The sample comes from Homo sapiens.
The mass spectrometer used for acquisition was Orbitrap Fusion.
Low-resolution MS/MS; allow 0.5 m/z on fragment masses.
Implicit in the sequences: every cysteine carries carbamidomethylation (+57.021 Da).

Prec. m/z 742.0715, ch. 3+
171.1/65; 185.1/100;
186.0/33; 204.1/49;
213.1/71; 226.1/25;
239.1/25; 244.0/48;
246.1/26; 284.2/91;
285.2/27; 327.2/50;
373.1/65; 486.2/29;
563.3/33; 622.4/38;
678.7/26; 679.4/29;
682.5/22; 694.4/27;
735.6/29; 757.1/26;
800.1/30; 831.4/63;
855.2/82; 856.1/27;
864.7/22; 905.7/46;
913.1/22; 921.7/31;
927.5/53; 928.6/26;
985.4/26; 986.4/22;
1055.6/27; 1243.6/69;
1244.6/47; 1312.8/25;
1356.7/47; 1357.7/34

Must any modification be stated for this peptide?
Yes. Modification list: a heavy SILAC label on K20.

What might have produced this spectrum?
GLLVNEEILGNQIHMHVTAK(+8.01)
Certainty: high
Other contenders: -

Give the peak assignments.
y2 (226.1) | y3 (327.2) | y5 (563.3) | y6 (694.4) | y7 (831.4) | y11 (1243.6) | y11(2+) (622.4) | y12 (1356.7) | y12(2+) (678.7) | y13(2+) (735.6) | y14(2+) (800.1) | y15(2+) (864.7) | y16(2+) (921.7) | b2 (171.1) | b3 (284.2) | y9-NH3 (1055.6) | b14-H2O(2+) (757.1) | y11 isotope (1244.6) | y12 isotope (1357.7)

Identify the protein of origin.
Translation initiation factor eIF2B subunit epsilon (EIF2B5, Q13144), residues 275 to 294.